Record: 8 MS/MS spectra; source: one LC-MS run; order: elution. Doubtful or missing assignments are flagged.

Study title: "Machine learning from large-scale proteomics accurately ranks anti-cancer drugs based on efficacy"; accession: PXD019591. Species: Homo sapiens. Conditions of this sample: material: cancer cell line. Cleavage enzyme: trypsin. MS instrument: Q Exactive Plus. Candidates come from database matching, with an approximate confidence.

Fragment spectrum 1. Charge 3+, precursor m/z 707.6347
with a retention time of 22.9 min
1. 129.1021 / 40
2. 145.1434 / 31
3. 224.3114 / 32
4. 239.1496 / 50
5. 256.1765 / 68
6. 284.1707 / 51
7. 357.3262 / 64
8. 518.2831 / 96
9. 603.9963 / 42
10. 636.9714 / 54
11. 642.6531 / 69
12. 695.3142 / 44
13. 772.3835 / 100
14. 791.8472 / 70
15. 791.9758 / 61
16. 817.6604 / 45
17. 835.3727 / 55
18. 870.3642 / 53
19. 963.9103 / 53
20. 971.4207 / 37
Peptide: VRPSS[Phospho]DLNNSTGQS[Phospho]PHHK
ID confidence: tentative
Other contenders: VRPS[Phospho]SDLNNSTGQS[Phospho]PHHK, doubtful
The fragments leave the site open.
Measured neutral mass: 2119.882 Da
Peak assignments, assuming the first:
284.1707 → y2+
518.2831 → y4+
870.3642 → y7+
971.4207 → y8+
256.1765 → b2+
835.3727 → b7+
129.1021 → y1-H2O+
772.3835 → y7-H3PO4+
239.1496 → b2-NH3+

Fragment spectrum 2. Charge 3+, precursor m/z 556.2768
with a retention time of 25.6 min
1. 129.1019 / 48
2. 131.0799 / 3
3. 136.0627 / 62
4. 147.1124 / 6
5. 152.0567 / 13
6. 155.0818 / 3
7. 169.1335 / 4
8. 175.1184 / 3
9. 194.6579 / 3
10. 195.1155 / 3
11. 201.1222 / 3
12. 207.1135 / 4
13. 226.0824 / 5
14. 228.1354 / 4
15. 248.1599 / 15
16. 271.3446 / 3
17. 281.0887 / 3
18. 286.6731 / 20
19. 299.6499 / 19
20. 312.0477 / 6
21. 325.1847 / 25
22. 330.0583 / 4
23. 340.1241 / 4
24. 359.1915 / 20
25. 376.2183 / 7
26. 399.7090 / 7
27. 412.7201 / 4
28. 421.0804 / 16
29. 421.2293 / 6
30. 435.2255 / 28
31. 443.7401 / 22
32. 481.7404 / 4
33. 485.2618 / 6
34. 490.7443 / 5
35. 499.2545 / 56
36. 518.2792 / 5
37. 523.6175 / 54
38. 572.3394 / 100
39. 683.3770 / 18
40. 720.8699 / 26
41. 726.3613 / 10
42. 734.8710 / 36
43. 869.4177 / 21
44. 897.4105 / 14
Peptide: KS[Phospho]REDLSAQPVQTK
ID confidence: leaning
Other contenders: KSREDLS[Phospho]AQPVQTK, doubtful
The fragments leave the site open.
Measured neutral mass: 1665.809 Da
Peak assignments, assuming the first:
147.1124 → y1+
248.1599 → y2+
376.2183 → y3+
572.3394 → y5+
286.6731 → y5++
129.1019 → y1-H2O+
359.1915 → y3-NH3+
683.3770 → y6-NH3+
720.8699 → y13-H3PO4++
299.6499 → b5-H3PO4++
340.1241 → b5-NH3++
399.7090 → b7-H3PO4++
435.2255 → b8-H3PO4++
499.2545 → b9-H3PO4++
523.6175 → parent-H3PO4+++
201.1222 → int(LS)
228.1354 → int(VQ)
325.1847 → int(QPV)

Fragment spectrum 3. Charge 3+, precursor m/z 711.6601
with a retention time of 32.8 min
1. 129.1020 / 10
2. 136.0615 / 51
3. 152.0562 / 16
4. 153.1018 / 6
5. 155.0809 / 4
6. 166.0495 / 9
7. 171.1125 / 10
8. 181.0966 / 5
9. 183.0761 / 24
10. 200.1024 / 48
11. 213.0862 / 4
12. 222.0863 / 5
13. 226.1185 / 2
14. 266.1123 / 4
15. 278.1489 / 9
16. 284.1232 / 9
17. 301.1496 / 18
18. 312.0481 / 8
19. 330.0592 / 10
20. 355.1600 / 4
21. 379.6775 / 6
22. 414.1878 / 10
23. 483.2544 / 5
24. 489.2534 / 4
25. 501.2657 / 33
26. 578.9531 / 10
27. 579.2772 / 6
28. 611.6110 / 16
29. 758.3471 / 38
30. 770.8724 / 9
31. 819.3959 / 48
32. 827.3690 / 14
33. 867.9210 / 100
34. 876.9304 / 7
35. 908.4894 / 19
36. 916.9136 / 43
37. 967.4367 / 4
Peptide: AQTPPGPSLSGSKS[Phospho]PC[Carbamidomethyl]PQEK
ID confidence: leaning
Measured neutral mass: 2131.958 Da
Peak assignments:
501.2657 → y4+
758.3471 → y6+
379.6775 → y6++
916.9136 → y17++
611.6110 → y17+++
967.4367 → y18++
200.1024 → b2+
301.1496 → b3+
129.1020 → y1-H2O+
483.2544 → y4-H2O+
827.3690 → y7-H3PO4+
414.1878 → y7-H3PO4++
770.8724 → y15-H3PO4++
819.3959 → y16-H3PO4++
867.9210 → y17-H3PO4++
183.0761 → b2-NH3+
284.1232 → b3-NH3+
155.0809 → int(PG)
226.1185 → int(PQ)
355.1600 → int(PQE)

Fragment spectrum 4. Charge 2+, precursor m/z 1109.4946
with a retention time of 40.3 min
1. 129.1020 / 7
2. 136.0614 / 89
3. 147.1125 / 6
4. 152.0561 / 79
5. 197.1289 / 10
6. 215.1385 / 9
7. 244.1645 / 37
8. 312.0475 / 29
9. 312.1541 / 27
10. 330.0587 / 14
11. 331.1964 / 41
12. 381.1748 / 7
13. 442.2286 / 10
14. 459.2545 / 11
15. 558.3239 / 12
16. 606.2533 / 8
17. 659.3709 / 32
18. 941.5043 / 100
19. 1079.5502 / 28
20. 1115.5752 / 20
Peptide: KISGHS[Phospho]EM[Oxidation]AELS[Phospho]LTNISPK
ID confidence: doubtful
Other contenders: KIS[Phospho]GHSEM[Oxidation]AELS[Phospho]LTNISPK, doubtful; KIS[Phospho]GHS[Phospho]EM[Oxidation]AELSLTNISPK, doubtful
The fragments leave the site open.
Measured neutral mass: 2216.975 Da
Peak assignments, assuming the first:
147.1125 → y1+
244.1645 → y2+
331.1964 → y3+
558.3239 → y5+
659.3709 → y6+
129.1020 → y1-H2O+

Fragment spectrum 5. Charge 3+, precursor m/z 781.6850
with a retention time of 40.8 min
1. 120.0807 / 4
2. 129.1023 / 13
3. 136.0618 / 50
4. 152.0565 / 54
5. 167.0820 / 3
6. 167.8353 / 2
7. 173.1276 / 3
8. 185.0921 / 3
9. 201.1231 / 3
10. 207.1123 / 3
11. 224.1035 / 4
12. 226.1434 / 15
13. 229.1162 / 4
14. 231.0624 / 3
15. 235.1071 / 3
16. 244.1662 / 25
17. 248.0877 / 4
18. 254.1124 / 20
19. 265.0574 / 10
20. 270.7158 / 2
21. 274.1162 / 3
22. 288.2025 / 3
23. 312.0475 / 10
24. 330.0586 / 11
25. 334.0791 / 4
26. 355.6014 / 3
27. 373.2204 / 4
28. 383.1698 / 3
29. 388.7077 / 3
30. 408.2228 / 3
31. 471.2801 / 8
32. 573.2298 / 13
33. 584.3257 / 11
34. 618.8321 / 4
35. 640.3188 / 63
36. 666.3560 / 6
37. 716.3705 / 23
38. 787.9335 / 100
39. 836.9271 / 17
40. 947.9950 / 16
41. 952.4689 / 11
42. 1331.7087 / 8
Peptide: S[Phospho]PSFGDPQLS[Phospho]PEARPSTGKPK
ID confidence: leaning
Other contenders: SPS[Phospho]FGDPQLS[Phospho]PEARPSTGKPK, doubtful
The fragments leave the site open.
Measured neutral mass: 2342.033 Da
Peak assignments, assuming the first:
244.1662 → y2+
471.2801 → y9++
584.3257 → y11++
836.9271 → y15++
265.0574 → b2+
129.1023 → y1-H2O+
618.8321 → y12-H3PO4++
787.9335 → y15-H3PO4++
167.0820 → b2-H3PO4+
254.1124 → b3-H3PO4+
334.0791 → b3-H2O+
573.2298 → b6-H3PO4+
120.0807 → immonium F

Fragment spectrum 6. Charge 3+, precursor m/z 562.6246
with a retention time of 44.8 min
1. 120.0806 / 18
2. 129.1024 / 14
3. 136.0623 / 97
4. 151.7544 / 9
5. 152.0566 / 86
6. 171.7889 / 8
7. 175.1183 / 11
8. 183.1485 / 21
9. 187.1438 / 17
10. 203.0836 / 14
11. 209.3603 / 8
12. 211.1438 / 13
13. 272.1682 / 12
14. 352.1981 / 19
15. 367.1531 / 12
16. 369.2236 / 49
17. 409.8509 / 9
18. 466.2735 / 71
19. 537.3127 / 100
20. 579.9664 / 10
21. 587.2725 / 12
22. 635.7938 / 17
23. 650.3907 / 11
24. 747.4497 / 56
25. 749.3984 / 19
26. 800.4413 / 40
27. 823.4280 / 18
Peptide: KASSLDS[Phospho]AVPIAPPPR
ID confidence: tentative
Other contenders: KASS[Phospho]LDSAVPIAPPPR, doubtful; KAS[Phospho]SLDSAVPIAPPPR, doubtful
The fragments leave the site open.
Measured neutral mass: 1684.852 Da
Peak assignments, assuming the first:
175.1183 → y1+
272.1682 → y2+
369.2236 → y3+
466.2735 → y4+
537.3127 → y5+
650.3907 → y6+
747.4497 → y7+
352.1981 → y3-NH3+
183.1485 → int(PI-CO)
211.1438 → int(PI)

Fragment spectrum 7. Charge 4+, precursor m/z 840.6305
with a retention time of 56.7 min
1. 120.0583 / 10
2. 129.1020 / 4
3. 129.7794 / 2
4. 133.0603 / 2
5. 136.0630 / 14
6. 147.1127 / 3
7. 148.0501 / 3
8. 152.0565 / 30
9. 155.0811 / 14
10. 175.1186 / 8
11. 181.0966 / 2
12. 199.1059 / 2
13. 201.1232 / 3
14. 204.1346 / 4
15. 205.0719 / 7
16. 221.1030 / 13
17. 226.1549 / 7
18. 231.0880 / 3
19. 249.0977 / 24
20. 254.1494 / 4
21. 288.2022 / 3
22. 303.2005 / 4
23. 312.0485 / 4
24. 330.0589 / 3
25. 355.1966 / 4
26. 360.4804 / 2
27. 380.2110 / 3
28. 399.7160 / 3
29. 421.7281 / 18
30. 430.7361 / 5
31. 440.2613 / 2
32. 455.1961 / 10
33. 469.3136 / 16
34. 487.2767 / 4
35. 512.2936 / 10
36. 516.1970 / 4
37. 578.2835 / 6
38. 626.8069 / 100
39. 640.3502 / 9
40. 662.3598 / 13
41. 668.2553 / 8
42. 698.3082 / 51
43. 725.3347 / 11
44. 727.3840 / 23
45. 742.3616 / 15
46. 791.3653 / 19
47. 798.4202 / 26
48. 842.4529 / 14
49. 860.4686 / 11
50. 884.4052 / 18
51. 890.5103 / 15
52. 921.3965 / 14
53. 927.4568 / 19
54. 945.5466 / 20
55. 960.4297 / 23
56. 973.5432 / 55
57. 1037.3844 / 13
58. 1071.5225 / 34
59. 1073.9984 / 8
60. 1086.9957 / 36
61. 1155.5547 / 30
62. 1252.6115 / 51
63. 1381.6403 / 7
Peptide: T[Phospho]PPRDLPTIPGVTS[Phospho]PSSDEPPMEASQSHLR
ID confidence: leaning
Other contenders: T[Phospho]PPRDLPTIPGVT[Phospho]SPSSDEPPMEASQSHLR, doubtful
The fragments leave the site open.
Measured neutral mass: 3358.493 Da
Peak assignments, assuming the first:
175.1186 → y1+
288.2022 → y2+
512.2936 → y4+
640.3502 → y5+
727.3840 → y6+
798.4202 → y7+
399.7160 → y7++
927.4568 → y8+
1155.5547 → y10+
578.2835 → y10++
1252.6115 → y11+
626.8069 → y11++
1381.6403 → y12+
884.4052 → y16++
1071.5225 → b9+
181.0966 → b2-H3PO4+
662.3598 → b6-H3PO4+
380.2110 → b7-H3PO4++
860.4686 → b8-H3PO4+
430.7361 → b8-H3PO4++
973.5432 → b9-H3PO4+
487.2767 → b9-H3PO4++
155.0811 → int(PG)
199.1059 → int(PT)
201.1232 → int(VT)
254.1494 → int(PGV)
355.1966 → int(PGVT)
455.1961 → int(EPPM)

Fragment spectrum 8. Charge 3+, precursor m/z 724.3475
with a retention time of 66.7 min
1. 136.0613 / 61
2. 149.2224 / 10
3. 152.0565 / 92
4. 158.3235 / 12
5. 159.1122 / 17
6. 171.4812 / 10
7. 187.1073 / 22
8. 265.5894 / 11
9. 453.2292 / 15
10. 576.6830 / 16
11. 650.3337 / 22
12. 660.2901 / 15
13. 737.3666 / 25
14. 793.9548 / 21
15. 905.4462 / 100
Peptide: SVLC[Carbamidomethyl]ST[Phospho]PTINIPASPFMQK
ID confidence: doubtful
Other contenders: SVLC[Carbamidomethyl]S[Phospho]TPTINIPASPFMQK, doubtful; SVLC[Carbamidomethyl]STPT[Phospho]INIPASPFMQK, doubtful
The fragments leave the site open.
Measured neutral mass: 2170.021 Da
Peak assignments, assuming the first:
650.3337 → y5+
737.3666 → y6+
905.4462 → y8+
453.2292 → y8++
187.1073 → b2+
159.1122 → a2+